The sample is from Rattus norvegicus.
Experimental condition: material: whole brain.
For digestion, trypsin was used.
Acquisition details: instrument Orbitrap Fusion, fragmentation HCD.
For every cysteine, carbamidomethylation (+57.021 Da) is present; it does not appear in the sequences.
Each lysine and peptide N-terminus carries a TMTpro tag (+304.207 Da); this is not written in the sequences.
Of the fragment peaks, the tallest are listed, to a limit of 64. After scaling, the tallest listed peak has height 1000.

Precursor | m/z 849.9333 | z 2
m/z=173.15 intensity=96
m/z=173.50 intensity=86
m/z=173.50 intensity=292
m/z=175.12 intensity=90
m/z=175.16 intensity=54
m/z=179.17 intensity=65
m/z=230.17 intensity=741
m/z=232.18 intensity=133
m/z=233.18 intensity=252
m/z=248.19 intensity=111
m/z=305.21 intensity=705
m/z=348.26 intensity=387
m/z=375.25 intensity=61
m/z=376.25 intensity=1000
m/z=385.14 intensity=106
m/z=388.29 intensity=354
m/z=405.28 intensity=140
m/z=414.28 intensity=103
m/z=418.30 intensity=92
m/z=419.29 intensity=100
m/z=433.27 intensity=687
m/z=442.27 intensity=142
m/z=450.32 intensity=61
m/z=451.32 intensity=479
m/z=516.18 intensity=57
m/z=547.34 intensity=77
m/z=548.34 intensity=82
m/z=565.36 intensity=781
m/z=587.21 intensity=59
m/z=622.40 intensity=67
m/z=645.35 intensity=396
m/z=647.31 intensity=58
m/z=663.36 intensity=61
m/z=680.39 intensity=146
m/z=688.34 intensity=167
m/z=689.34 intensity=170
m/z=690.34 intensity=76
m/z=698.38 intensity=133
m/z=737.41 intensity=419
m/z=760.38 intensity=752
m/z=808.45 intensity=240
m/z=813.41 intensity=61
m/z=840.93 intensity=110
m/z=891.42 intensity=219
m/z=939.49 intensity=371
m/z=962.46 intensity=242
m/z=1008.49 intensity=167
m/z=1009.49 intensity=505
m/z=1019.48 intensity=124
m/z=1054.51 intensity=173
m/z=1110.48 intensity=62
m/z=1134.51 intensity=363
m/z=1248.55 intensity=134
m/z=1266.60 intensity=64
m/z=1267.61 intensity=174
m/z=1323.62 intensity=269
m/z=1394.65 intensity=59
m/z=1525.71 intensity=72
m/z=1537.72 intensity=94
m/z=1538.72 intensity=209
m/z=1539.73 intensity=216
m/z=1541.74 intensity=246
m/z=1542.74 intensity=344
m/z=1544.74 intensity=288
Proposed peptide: AGPDDMAGDNK, almost certain
Mods: only the fixed ones; Precursor neutral mass: 1697.852 Da
Peak labels: 305.21: cleaved tag, 348.26: a1, 376.25: b1, 385.14: int. GPDD, 405.28: a2, 433.27: b2, 451.32: y1, 548.34: y2-NH3, 565.36: y2, 587.21: int. PDDMAG, 645.35: b4, 663.36: y3-NH3, 680.39: y3, 737.41: y4, 760.38: b5, 808.45: y5, 840.93: precursor-H2O++, 891.42: b6, 939.49: y6, 962.46: b7, 1019.48: b8, 1054.51: y7, 1134.51: b9, 1248.55: b10, 1266.60: y9, 1323.62: y10